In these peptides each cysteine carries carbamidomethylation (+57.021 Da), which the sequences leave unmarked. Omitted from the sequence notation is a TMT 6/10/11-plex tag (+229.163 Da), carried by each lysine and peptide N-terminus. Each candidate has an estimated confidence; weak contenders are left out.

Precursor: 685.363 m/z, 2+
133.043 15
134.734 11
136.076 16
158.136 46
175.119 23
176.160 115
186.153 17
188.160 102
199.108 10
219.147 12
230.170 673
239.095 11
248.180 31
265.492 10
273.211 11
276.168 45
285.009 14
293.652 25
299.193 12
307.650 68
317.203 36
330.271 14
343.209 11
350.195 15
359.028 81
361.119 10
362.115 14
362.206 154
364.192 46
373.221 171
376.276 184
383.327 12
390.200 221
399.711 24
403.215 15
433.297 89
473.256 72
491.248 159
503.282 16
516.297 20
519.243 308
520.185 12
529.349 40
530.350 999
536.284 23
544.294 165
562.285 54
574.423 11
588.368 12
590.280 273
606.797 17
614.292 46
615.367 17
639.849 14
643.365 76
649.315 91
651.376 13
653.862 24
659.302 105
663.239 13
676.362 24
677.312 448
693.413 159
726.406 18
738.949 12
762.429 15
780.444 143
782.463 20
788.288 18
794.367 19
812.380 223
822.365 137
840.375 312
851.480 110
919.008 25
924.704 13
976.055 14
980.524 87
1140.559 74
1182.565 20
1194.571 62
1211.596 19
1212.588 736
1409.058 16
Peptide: CEASYPGK 0.99
Calculated monoisotopic mass: 1368.7113 Da; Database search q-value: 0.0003; Residues whose order the peaks leave open: none
Peak assignments: 376.28: y(1), 433.30: y(2), 530.35: y(3), 693.41: y(4), 780.44: y(5), 851.48: y(6), 980.52: y(7), 390.20: b(1), 519.24: b(2), 590.28: b(3), 677.31: b(4), 840.38: b(5), 762.43: y(5)-H2O, 659.30: b(4)-H2O, 822.37: b(5)-H2O, 362.21: a(1), 491.25: a(2), 562.29: a(3), 649.32: a(4), 812.38: a(5), 676.36: precursor-H2O(2+), 133.04: imm C(cam), 136.08: imm Y, 230.17: whole tag

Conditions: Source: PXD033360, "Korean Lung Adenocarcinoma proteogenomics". Sample organism: Homo sapiens. Recorded for this sample: material: lung tissue; clinical group: never-smoker lung adenocarcinoma without EGFR or ALK alteration; extract: tryptic peptides, high-pH reversed-phase fraction, global proteome; fraction: 11. The protease used was trypsin. Instrument = Q Exactive; fragmentation = HCD.